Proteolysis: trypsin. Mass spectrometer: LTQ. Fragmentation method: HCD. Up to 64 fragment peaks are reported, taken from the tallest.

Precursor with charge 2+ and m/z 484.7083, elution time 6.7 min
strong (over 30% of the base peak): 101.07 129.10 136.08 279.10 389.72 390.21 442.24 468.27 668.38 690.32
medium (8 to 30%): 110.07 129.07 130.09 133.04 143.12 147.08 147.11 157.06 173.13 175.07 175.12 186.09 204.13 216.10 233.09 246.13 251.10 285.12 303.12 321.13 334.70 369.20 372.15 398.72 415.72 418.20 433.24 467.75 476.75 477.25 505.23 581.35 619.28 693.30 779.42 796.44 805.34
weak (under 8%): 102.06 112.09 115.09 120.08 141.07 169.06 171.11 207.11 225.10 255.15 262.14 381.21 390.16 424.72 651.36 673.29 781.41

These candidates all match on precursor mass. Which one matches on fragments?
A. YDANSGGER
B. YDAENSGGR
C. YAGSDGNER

A, sequence YDANSGGER.

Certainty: firm, 99%
Peak labels: 102.06: E immonium, 112.09: R-NH3 immonium, 136.08: Y immonium, 175.12: y1, 251.10: a2, 279.10: b2, 418.20: y4, 505.23: y5, 619.28: y6, 673.29: y7-NH3, 690.32: y7, 805.34: y8